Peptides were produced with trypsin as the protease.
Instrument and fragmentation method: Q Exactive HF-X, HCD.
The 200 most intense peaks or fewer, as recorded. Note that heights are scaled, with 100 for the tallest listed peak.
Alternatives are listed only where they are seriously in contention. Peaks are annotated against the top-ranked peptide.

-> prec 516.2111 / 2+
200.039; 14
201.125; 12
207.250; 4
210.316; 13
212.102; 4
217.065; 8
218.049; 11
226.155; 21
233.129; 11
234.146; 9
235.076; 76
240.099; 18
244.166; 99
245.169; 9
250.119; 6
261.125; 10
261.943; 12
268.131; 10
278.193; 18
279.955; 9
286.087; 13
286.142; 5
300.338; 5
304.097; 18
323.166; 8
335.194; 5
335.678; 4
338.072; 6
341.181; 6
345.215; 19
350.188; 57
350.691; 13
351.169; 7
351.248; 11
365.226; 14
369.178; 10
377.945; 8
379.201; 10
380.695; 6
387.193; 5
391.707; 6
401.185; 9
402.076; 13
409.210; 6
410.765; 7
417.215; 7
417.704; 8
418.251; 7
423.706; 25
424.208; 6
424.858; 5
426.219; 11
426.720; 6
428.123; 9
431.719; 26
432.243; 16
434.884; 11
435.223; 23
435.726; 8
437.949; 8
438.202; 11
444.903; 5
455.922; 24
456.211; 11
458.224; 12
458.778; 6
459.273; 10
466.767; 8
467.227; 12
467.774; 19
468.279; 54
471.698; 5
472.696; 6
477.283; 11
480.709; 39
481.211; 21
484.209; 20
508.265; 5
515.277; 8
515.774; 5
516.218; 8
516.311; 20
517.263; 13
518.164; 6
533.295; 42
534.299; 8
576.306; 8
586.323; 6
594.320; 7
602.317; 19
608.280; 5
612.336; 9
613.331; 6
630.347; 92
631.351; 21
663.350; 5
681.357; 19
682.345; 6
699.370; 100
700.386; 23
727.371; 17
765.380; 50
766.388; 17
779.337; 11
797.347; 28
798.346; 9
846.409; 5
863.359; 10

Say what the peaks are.
b2-H2O (217.065), y2-H2O (226.155), b2 (235.076), y2 (244.166), y2 13C (245.169), int. PTS-H2O (268.131), int. PTS (286.142), b3-H3PO4 (304.097), y3 (345.215), y7-H3PO4++ (350.188), y7-H3PO4++ 13C (350.691), b3 (402.076), y8-H3PO4++ (423.706), y8-H3PO4++ 13C (424.208), y4 (432.243), precursor-H3PO4++ (467.227), y8++ (472.696), precursor-CH4SO++ (484.209), y5 (533.295), y5 13C (534.299), y6-H2O (612.336), y6 (630.347), y6 13C (631.351), y7-H3PO4 (699.370), y7-H2O (779.337), y7 (797.347), y7 13C (798.346), y8-H3PO4 (846.409)

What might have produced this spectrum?
SM[+15.9949]S[+79.9663]PTSTPK (confident)

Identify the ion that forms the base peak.
That peak, m/z 699.370, is y7-H3PO4: the last 7 residues (SPTSTPK), charge 1+ after loss of phosphoric acid.

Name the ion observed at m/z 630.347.
The ion y6 accounts for m/z 630.347: the last 6 residues (PTSTPK), charge 1+.

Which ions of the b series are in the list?
b2 and b3.

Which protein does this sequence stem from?
Pre-mRNA cleavage complex 2 protein Pcf11 (PCF11, O94913), residues 509 to 517.